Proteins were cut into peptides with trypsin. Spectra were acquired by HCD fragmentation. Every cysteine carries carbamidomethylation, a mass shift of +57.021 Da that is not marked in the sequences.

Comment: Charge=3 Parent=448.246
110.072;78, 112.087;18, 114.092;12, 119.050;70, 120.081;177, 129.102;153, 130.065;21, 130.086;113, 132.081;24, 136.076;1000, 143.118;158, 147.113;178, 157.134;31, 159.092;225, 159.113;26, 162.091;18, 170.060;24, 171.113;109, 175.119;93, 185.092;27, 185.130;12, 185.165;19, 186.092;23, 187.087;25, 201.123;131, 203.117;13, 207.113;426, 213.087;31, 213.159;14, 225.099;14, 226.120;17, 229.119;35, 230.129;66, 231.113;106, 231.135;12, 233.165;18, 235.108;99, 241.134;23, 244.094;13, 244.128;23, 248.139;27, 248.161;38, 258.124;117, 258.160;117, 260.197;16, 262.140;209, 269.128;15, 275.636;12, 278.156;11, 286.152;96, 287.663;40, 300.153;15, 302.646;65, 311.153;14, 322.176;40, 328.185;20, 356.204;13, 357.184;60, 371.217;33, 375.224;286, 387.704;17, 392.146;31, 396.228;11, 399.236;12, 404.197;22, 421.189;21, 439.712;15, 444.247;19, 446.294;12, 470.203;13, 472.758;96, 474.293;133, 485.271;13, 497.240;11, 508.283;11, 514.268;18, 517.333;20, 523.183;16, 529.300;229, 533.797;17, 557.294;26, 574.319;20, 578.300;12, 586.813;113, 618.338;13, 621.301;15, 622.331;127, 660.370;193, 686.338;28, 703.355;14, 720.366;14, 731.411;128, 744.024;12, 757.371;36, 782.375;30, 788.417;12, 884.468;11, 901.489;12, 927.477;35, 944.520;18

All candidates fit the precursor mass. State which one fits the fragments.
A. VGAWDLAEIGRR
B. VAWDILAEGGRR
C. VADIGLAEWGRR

VADIGLAEWGRR, option C. Matched ions (b and y): 2 for A, 4 for B and 10 for C.

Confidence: 0.99
Peak annotations: 529.300: y_9++, 159.092: imm(W), 143.118: a_2, 622.331: y_11++, 586.813: y_10++, 171.113: b_2, 472.758: y_8++, 175.119: y_1, 287.663: y_4++, 757.371: y_6-NH3, 927.477: y_8-NH3, 371.217: y_3-NH3, 686.338: y_5-NH3, 557.294: y_4-NH3, 574.319: y_4, 444.247: y_7++, 112.087: imm(R-NH3), 387.704: y_6++, 578.300: y_10-NH3++